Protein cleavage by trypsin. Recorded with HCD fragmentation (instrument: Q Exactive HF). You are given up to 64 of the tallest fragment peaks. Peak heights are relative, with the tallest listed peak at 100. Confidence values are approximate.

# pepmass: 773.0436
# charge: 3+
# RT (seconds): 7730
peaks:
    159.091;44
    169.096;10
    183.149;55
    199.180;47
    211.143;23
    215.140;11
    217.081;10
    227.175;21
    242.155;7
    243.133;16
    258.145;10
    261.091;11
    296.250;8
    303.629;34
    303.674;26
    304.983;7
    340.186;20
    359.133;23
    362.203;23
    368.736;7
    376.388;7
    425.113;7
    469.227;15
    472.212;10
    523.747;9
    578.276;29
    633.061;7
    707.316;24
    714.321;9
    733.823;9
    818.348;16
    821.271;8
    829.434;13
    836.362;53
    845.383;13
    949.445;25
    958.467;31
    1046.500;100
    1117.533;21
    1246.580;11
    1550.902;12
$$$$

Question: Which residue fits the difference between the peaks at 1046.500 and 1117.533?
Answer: Taking the difference yields 71.033, in agreement with alanine (A), residue mass 71.037.

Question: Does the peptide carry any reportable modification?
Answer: No, there is none to report.

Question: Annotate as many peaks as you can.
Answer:
y3 362.20
y5 578.28
y6 707.32
y7 836.36
y8 949.45
y9 1046.50
y9²⁺ 523.75
y10 1117.53
y11 1246.58
b2 227.18
b8 958.47
y2-NH3 258.15
y7-H2O 818.35
a2 199.18
AP internal 169.10
PL-CO internal 183.15
PL internal 211.14
EL-CO internal 215.14
ES internal 217.08
EL internal 243.13
ME internal 261.09
PLE internal 340.19
WGD internal 359.13
PLEE internal 469.23
immonium W 159.09

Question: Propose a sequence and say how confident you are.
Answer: LLWGDIMELEAPLEESESQK (99%)

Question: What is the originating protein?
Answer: ATP-dependent RNA helicase DDX50 (DDX50, Q9BQ39, Homo sapiens), residues 5 to 24.

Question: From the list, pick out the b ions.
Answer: b2 and b8.

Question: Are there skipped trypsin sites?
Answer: There are none.